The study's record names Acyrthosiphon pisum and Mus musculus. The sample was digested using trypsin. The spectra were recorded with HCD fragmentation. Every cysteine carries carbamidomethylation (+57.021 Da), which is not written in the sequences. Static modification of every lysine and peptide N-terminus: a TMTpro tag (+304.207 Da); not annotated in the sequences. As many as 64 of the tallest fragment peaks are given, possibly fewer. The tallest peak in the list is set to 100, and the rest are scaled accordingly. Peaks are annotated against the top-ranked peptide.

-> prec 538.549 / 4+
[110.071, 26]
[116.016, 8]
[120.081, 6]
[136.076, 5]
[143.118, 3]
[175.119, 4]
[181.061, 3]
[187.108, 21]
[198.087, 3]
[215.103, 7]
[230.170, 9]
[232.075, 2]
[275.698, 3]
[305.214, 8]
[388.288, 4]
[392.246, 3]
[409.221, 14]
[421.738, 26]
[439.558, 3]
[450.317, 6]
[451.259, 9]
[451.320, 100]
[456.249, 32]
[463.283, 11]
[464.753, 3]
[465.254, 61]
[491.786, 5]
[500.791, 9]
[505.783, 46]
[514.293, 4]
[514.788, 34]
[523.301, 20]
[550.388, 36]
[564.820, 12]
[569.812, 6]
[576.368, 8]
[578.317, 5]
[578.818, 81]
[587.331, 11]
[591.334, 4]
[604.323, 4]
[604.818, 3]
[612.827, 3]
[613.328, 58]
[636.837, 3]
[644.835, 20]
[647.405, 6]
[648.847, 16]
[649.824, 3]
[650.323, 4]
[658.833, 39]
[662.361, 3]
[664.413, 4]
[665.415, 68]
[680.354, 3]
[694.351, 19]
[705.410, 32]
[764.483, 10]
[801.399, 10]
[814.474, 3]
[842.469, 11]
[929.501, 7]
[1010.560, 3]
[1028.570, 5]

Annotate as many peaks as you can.
ion	m/z
y1 +K	451.320
y2 +V	550.388
y2^2+	275.698
y3 +D	665.415
y4 +V	764.483
b1 +S	392.246
b2 +A	463.283
b3 +L	576.368
b4 +E	705.410
b5 +H	842.469
b5^2+	421.738
b6 +S	929.501
b6^2+	465.254
b7 +V	1028.570
b7^2+	514.788
b8^2+ +Q	578.818
b9^2+ +C	658.833
b10^2+ +A	694.351
b12^2+ +VD	801.399
y3-18	647.405
b6-18^2+	456.249
b7-18	1010.560
b7-18^2+	505.783
b8-18^2+	569.812
b9-18^2+	649.824
b9-17^2+	650.323
a5	814.474
SV internal	187.108
VD internal	215.103
CA internal	232.075
imm H	110.071
cleaved tag	305.214

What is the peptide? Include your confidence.
SALEHSVQCAVDVK (prob. 99%)

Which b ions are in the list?
b1, b2, b3, b4, b5, b6, b7, b8, b9, b10 and b12.

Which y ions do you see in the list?
y1, y2, y3 and y4.

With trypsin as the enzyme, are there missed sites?
No site was missed.